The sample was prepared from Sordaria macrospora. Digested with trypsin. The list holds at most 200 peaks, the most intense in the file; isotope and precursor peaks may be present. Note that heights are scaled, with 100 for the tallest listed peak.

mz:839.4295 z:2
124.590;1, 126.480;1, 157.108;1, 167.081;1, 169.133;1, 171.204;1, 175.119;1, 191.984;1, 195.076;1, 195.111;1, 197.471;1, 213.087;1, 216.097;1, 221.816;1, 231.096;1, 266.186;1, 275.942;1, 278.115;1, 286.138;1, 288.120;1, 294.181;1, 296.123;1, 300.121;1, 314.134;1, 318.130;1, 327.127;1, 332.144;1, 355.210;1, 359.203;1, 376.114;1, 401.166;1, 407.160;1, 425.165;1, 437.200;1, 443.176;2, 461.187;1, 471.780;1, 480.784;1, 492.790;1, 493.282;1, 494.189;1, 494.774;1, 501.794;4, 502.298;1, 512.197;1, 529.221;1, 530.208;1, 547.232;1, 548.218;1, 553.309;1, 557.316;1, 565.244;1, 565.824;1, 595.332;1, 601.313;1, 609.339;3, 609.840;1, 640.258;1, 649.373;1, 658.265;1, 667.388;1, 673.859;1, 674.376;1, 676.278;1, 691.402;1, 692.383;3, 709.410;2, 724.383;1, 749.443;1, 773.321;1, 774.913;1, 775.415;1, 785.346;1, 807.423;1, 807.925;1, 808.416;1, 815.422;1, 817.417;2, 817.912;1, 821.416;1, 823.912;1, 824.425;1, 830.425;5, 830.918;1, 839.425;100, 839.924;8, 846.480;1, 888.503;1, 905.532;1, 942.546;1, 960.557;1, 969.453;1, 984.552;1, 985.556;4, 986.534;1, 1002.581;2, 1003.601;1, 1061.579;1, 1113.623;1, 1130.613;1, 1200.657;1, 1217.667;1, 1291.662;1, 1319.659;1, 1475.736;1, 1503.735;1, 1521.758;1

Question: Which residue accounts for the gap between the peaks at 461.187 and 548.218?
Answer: That is a gap of 87.031, so it matches serine (S) (residue mass 87.032).

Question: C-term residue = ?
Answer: R = arginine.

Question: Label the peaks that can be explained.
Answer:
ion	m/z
y1 +R	175.119
y3 +PS	359.203
y6 +PPR	709.410
y8 +PV	905.532
y9 +P	1002.581
y9^2	501.794
y10^2 +Q	565.824
y11 +S	1217.667
y11^2	609.339
y12^2 +E	673.859
y13^2 +T	724.383
y14^2 +T	774.913
b2 +(+42.01)-ST	231.096
b3 +T	332.144
b4 +E	461.187
b5 +S	548.218
b6 +Q	676.278
b7 +P	773.321
b9 +PV	969.453
b12 +PPR	1319.659
b14 +PS	1503.735
y1-18	157.108
y5-17	595.332
y6-18	691.402
y6-17	692.383
y8-17	888.503
y9-17	985.556
y9-18^2	492.790
y9-17^2	493.282
y10-17	1113.623
y10-17^2	557.316
y11-17	1200.657
b2-18	213.087
b3-18	314.134
b4-18	443.176
b5-18	530.208
b6-18	658.265
a12	1291.662
a14	1475.736
p-18^2	830.425
p^2	839.425
int. PP	195.111
int. SQ	216.097
int. PPV	294.181
int. TES	318.130
y9^2 13C	502.298
y11^2 13C	609.840
y14^2 13C	775.415
p^2 13C	839.924

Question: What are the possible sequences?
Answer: (+42.01)-STTESQPPVPPRPSR (prob. 99%)

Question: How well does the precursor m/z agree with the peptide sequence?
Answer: Computed m/z 839.4314, giving -2.2 ppm error.